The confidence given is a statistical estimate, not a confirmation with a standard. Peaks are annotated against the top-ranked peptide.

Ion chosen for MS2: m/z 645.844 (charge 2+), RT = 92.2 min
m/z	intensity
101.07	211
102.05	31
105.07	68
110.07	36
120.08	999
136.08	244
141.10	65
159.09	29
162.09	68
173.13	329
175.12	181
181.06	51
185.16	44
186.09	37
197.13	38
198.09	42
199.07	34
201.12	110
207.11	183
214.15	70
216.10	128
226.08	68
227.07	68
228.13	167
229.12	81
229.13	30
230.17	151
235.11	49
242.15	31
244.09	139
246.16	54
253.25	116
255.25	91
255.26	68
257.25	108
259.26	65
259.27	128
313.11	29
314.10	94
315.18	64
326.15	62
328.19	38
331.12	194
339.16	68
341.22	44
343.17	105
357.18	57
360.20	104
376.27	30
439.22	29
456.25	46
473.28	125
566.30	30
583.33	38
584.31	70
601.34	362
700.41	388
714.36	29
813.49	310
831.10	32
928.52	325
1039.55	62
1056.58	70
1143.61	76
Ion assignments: imm F 120.08, y6 700.41, y5 601.34, y8 928.52, y7 813.49, imm Q 101.07, int(SQD) 331.12, a2 207.11, y1 175.12, int(VQ) 228.13, int(QD) 244.09, int(SQ) 216.10, y4 473.28, int(DL-28) 201.12, y3-17 343.17, y3 360.20, int(DL) 229.12, y10 1143.61, y9 1056.58, y5-17 584.31, int(QI-28) 214.15, y9-17 1039.55, int(QDL) 357.18, y2 246.16, b2 235.11, int(QDLV) 456.25, int(LVQ) 341.22, int(SQ-18) 198.09, int(DLV) 328.19, int(NA) 186.09, int(QI) 242.15, y2-17 229.13, int(SQD-18) 313.11
Sequence: FSQDLVQINAR (very strong, 99%)
Elemental formula: C56H91N17O18; Theoretical neutral mass: 1289.6728 Da; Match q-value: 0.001; Residues the ladder does not order: none

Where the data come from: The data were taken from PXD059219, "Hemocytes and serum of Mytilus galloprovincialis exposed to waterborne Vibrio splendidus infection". The sample derives from Mytilus galloprovincialis. Sample conditions: run type: fraction series; material: hemocytes; tmt mix: 5 control and 5 Vibrio splendidus infected pools; fraction: high pH fraction 3. Proteolysis was carried out with trypsin. Instrument used: LTQ Orbitrap Elite.